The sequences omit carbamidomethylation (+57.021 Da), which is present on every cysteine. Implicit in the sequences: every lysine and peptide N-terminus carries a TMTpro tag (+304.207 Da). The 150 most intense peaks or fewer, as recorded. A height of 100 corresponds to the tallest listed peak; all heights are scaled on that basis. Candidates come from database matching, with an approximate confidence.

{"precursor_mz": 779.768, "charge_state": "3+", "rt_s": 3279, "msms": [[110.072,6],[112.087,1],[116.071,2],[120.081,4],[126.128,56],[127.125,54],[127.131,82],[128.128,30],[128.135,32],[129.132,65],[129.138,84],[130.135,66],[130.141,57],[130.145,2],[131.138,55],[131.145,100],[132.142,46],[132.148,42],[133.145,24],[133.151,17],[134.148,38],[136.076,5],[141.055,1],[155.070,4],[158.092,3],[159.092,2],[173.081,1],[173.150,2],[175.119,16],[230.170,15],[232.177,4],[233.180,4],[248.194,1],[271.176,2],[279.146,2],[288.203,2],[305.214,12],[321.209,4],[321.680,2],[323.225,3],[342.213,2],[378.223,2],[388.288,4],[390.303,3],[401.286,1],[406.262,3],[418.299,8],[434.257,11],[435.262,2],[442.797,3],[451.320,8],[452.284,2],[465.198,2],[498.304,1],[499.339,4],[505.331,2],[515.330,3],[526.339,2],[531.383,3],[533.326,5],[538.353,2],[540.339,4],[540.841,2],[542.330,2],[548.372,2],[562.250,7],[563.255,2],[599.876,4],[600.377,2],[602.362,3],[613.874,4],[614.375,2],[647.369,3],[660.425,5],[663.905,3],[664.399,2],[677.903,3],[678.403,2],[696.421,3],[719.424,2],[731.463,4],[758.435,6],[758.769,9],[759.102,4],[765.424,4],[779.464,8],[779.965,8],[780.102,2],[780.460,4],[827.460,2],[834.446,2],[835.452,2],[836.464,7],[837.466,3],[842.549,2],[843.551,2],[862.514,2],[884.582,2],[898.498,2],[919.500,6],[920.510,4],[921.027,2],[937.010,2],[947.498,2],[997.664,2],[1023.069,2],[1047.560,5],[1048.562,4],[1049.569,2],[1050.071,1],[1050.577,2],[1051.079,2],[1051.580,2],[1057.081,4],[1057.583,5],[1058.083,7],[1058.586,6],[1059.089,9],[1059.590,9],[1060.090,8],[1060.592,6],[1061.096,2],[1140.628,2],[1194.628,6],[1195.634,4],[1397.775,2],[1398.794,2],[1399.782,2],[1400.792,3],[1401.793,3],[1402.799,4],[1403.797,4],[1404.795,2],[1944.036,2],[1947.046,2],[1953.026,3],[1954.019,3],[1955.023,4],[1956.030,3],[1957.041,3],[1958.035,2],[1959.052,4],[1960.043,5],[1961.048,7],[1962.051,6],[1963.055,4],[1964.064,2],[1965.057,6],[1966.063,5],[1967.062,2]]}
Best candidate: EVNKFQM(+15.99)AYSNLLR, confident, 99%
Molecular formula: C92[13C]14H171N23[15N]4O29S
Explained intensity: 76%
Cleavages seen: 13 of 13
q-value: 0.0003
Protein match: Signal recognition particle 14 kDa protein (SRP14, P37108)
Protein positions: 75-88
Protein's organism: Homo sapiens
Order taken from the database: none
Peak labels: imm. R-NH3 112.087 | imm. F 120.081 | reporter ion 126.128 | reporter ion 127.125 | reporter ion 127.131 | reporter ion 128.128 | reporter ion 128.135 | reporter ion 129.132 | reporter ion 129.138 | reporter ion 130.135 | reporter ion 130.141 | reporter ion 130.145 | reporter ion 131.138 | reporter ion 131.145 | reporter ion 132.142 | reporter ion 132.148 | reporter ion 133.145 | reporter ion 133.151 | reporter ion 134.148 | imm. Y 136.076 | y1-NH3 158.092 | y1 175.119 | y2-NH3 271.176 | y2 288.203 | intact tag 305.214 | y3 401.286 | a1 406.262 | b1 434.257 | b1 iso1 435.262 | y4-NH3 498.304 | a2 505.331 | y4 515.330 | b2 533.326 | b4++ 540.339 | b4++ iso1 540.841 | y5 602.362 | b5++ 613.874 | b5++ iso1 614.375 | b3 647.369 | b6++ 677.903 | b6++ iso1 678.403 | precursor-CH4SO+++ 758.435 | precursor-CH4SO+++ iso1 758.769 | precursor-CH4SO+++ iso2 759.102 | y6 765.424 | y7 836.464 | y7 iso1 837.466 | y8-CH4SO 919.500 | y8-CH4SO iso1 920.510 | y9-CH4SO 1047.560 | y9-CH4SO iso1 1048.562 | y9-CH4SO iso2 1049.569 | y9-CH4SO iso3 1050.577 | y10-CH4SO 1194.628 | y10-CH4SO iso1 1195.634

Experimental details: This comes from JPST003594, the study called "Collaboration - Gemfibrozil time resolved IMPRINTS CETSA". The sample was taken from Homo sapiens. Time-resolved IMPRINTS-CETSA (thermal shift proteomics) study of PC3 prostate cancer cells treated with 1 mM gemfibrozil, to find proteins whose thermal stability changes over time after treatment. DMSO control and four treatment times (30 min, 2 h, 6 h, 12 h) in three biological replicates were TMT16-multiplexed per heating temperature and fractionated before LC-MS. The protein sample was treated with trypsin for digestion. Instrument: Q Exactive, HCD.